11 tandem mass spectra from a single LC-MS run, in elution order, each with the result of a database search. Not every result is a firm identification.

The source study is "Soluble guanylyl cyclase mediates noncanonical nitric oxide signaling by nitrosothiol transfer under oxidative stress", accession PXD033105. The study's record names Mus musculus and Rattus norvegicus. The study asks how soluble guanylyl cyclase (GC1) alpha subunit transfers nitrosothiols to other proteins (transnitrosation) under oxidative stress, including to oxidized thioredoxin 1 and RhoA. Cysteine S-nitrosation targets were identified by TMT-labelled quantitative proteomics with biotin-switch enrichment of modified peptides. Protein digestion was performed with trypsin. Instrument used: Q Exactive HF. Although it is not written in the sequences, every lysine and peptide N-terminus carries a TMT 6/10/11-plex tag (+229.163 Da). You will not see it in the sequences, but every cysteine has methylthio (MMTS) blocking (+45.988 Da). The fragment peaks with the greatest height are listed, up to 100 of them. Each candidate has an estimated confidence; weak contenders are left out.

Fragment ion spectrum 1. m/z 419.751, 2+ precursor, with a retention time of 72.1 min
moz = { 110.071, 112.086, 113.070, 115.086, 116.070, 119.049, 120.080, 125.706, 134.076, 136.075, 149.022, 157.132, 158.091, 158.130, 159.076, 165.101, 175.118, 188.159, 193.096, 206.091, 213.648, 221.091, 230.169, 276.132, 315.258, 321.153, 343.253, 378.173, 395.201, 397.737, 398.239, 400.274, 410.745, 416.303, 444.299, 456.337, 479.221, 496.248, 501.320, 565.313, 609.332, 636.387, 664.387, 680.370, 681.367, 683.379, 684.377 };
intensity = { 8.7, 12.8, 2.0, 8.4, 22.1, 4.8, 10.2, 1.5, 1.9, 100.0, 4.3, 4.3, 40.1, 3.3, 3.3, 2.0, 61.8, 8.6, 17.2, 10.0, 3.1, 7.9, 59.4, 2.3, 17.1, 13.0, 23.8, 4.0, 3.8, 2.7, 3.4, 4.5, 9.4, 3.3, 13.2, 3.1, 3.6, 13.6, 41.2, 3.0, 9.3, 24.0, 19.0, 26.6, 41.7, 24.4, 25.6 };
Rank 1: no peptide assigned
Observed mass: 837.487 Da

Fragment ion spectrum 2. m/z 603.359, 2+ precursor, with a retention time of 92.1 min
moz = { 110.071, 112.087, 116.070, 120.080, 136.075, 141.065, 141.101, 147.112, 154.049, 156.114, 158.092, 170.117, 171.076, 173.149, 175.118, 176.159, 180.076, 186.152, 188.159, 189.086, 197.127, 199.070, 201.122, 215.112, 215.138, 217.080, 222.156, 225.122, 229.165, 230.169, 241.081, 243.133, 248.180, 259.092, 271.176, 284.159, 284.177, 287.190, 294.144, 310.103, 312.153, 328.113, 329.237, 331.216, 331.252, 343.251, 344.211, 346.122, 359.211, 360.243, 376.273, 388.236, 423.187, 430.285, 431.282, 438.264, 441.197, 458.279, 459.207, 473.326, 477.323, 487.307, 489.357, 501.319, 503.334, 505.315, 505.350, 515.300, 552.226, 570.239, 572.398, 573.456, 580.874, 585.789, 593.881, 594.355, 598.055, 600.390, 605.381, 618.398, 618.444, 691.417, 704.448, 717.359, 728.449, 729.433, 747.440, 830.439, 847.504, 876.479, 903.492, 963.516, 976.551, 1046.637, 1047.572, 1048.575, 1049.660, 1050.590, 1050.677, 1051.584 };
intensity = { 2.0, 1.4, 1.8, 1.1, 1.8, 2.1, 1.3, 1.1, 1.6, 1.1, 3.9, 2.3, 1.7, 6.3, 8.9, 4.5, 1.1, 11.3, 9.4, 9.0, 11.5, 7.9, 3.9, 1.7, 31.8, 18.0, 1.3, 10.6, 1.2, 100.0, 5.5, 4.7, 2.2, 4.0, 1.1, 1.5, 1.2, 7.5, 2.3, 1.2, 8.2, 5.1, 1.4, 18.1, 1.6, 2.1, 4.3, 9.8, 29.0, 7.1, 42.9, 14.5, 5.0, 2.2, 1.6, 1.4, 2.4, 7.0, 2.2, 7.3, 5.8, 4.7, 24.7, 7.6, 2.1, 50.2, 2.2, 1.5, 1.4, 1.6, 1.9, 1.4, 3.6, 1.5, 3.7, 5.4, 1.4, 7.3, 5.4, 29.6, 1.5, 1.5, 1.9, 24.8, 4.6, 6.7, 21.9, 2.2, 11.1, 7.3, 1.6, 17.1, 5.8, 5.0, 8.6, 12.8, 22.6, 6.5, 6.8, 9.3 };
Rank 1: GTAEELK - high
Bond coverage: 6 of 6 | Observed mass: 1204.703 Da
Identified fragments: tag ion = 230.17; b1 = 287.19; a2 = 360.24; y1 = 376.27; b2 = 388.24; a3 = 431.28; y2 = 489.36; precursor-H2O 2+ = 594.36; y3-H2O = 600.39; y3 = 618.40; b5 = 717.36; y4-H2O = 729.43; y4 = 747.44; b6 = 830.44
Probably mixed in: GTLVQTK [z=2] - y2 = 477.32; b3 = 501.32; y3 = 605.38; y4 = 704.45; b5 = 728.45

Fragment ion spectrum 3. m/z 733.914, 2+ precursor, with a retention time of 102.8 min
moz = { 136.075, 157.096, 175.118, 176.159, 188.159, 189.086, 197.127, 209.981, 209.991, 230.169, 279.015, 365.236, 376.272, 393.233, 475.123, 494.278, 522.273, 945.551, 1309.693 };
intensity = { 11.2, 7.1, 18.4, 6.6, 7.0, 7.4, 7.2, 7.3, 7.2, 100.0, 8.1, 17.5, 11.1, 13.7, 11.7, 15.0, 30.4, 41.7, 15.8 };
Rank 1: unidentified
Observed mass: 1465.813 Da

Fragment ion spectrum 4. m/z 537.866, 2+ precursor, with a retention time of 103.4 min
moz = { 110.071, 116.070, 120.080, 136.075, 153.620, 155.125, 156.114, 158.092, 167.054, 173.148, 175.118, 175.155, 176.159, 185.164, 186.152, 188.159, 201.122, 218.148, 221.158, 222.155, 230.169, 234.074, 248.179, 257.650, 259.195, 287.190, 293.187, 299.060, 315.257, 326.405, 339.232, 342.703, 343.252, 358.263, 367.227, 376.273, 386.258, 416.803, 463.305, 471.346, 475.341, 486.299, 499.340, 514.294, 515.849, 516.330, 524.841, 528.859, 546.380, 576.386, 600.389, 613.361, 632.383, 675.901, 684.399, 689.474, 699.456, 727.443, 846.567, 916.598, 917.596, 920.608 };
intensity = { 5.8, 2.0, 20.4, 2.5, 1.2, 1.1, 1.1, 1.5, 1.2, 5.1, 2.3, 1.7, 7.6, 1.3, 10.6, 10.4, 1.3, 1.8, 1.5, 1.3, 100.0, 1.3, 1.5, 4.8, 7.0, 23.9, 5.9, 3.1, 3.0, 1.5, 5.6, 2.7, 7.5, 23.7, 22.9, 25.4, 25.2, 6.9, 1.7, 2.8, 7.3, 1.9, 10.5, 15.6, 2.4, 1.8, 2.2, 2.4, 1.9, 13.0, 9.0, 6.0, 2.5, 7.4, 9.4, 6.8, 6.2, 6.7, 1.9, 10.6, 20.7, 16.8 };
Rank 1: no confident match
Observed mass: 1073.717 Da

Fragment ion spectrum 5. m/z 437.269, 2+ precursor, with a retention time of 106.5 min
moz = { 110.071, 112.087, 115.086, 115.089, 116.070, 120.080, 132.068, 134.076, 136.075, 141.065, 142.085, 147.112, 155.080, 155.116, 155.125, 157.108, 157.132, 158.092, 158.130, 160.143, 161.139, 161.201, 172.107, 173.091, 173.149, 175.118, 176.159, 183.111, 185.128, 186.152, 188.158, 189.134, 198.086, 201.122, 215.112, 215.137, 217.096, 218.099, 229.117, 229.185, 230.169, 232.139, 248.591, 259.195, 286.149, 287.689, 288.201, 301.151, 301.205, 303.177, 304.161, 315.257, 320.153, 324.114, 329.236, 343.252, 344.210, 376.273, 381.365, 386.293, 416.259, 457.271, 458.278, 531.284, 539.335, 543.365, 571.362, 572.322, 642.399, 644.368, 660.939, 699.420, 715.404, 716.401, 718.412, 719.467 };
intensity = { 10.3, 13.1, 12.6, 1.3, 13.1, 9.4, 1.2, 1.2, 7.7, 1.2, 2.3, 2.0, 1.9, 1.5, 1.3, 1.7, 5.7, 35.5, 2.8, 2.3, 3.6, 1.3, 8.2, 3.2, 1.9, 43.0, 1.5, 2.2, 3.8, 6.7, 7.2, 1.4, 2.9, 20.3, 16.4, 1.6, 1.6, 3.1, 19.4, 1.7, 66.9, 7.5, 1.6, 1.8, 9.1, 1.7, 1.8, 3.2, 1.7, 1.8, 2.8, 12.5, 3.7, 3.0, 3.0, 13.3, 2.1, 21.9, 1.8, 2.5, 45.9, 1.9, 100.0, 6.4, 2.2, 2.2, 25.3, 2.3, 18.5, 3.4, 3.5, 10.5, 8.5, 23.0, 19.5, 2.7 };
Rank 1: unassigned
Observed mass: 872.523 Da

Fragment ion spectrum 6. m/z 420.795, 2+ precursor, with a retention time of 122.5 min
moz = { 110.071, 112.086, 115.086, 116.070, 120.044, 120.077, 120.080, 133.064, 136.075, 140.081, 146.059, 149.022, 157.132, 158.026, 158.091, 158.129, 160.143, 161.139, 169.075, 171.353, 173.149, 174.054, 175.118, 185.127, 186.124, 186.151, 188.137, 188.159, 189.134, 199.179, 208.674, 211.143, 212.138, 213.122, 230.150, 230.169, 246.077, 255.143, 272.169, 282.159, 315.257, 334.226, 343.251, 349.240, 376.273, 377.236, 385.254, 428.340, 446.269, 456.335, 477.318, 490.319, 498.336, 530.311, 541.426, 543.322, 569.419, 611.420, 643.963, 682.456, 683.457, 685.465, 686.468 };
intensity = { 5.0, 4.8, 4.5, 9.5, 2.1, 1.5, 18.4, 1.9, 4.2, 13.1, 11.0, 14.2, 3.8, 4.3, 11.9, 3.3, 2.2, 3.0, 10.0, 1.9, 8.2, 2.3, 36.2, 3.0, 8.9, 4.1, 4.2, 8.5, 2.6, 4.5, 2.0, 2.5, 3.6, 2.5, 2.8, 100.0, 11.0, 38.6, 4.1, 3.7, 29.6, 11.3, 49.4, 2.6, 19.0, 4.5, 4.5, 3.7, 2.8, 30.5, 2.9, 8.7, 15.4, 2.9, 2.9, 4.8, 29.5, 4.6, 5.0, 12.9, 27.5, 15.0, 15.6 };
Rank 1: no peptide assigned
Observed mass: 839.575 Da

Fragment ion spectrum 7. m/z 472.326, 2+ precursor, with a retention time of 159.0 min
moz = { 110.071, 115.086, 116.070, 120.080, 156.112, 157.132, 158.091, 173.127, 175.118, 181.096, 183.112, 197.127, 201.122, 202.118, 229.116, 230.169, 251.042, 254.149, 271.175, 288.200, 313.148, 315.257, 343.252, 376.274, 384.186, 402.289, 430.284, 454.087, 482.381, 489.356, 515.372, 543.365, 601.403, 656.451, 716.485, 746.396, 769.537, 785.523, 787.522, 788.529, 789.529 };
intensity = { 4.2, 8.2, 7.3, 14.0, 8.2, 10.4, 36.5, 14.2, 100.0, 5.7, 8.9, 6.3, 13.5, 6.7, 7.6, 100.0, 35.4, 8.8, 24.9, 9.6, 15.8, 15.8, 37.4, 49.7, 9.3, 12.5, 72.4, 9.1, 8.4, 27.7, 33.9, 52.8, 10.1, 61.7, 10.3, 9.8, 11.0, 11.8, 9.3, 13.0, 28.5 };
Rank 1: none found
Observed mass: 942.637 Da

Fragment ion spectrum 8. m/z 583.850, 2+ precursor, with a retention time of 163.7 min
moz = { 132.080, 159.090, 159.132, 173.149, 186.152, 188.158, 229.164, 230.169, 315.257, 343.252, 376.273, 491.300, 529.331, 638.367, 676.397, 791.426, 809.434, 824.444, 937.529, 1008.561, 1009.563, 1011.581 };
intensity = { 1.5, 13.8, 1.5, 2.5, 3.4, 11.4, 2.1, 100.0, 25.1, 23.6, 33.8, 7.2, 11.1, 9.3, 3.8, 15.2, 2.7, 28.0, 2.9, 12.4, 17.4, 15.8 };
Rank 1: no peptide assigned
Observed mass: 1165.685 Da

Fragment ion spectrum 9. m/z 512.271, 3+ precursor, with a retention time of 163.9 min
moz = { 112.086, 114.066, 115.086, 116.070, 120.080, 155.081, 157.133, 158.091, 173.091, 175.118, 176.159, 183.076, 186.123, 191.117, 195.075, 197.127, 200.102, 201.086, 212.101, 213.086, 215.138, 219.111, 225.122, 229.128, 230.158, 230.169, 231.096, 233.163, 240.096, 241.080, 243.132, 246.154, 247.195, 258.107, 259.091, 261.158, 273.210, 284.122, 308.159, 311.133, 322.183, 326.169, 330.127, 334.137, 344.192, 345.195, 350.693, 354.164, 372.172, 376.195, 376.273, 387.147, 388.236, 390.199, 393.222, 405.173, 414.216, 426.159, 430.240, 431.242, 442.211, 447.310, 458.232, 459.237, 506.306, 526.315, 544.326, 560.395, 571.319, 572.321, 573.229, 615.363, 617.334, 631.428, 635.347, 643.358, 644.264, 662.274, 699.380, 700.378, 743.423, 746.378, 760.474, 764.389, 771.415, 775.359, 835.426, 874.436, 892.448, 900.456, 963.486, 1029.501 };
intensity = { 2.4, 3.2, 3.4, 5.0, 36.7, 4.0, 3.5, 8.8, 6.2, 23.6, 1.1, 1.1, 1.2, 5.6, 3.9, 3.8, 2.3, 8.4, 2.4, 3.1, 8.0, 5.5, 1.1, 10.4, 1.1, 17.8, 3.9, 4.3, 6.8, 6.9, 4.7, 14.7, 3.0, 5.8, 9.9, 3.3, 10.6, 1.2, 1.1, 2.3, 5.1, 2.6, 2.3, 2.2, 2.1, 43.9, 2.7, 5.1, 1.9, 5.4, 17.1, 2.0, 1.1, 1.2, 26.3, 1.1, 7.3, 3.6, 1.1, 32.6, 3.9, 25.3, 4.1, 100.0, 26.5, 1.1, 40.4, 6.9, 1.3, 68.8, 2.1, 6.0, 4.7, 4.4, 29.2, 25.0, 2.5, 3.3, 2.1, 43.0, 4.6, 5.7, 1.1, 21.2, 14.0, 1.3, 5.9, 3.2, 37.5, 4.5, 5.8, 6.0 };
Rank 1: DNLAENSEGK - low
Observed mass: 1533.791 Da
Identified fragments: int. AE-CO = 173.09; int. AE-H2O = 183.08; int. AE = 201.09; tag ion = 230.17; b1 = 345.20; y1 = 376.27; a2 = 431.24; b2-NH3 = 442.21; b2 = 459.24; a3 = 544.33; b3 = 572.32; a4 = 615.36; b4 = 643.36; y5-NH3 = 746.38; y6-H2O = 874.44; y6 = 892.45; y7 = 963.49

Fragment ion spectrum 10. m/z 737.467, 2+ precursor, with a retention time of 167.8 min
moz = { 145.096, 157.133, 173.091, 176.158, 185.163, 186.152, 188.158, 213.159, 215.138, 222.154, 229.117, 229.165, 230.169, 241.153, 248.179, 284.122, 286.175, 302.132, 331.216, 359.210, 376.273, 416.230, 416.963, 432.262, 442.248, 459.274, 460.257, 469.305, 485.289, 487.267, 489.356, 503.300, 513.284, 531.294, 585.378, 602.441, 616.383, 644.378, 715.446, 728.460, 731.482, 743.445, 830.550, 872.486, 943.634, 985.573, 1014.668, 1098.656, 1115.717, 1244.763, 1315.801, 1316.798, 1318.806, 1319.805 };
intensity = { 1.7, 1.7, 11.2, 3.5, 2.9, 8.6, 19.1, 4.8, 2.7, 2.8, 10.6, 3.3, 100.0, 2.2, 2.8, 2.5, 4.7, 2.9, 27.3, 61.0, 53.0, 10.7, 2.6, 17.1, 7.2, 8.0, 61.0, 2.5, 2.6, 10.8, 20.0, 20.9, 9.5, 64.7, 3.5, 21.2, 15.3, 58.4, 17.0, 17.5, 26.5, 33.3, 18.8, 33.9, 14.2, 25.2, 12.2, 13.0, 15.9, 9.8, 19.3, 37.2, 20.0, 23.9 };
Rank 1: TEAEIVLLK - low; alternatively TEEAIVLLK - very low
Observed mass: 1472.919 Da
Identified fragments, assuming the first: int. IV-CO = 185.16; int. IV = 213.16; tag ion = 230.17; b1 = 331.22; y1 = 376.27; a2 = 432.26; b2-H2O = 442.25; b2 = 460.26; y2 = 489.36; a3 = 503.30; b3-H2O = 513.28; b3 = 531.29; y3 = 602.44; precursor-H2O 2+ = 728.46; b6 = 872.49; y6 = 943.63; b7 = 985.57; y7 = 1014.67; b8 = 1098.66

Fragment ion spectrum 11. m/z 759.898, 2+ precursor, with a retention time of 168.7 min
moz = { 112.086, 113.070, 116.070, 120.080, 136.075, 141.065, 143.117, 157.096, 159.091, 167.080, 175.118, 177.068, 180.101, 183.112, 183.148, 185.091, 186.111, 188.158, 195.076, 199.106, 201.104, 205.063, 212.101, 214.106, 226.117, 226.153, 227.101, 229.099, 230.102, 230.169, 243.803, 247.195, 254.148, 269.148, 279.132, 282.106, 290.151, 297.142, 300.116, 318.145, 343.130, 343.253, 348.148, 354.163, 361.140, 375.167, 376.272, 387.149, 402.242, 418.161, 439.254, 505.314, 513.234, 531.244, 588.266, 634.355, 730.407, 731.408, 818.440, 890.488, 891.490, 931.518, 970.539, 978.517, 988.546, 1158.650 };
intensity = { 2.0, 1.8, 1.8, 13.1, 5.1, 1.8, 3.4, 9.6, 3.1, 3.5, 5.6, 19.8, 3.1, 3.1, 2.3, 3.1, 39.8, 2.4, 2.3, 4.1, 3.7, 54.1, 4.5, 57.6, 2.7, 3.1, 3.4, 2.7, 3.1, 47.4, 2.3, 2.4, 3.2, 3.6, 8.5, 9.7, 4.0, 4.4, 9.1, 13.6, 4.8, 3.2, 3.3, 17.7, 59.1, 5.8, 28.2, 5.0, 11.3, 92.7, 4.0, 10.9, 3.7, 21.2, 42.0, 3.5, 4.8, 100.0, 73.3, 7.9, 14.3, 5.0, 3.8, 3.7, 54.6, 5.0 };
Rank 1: no peptide assigned
Observed mass: 1517.781 Da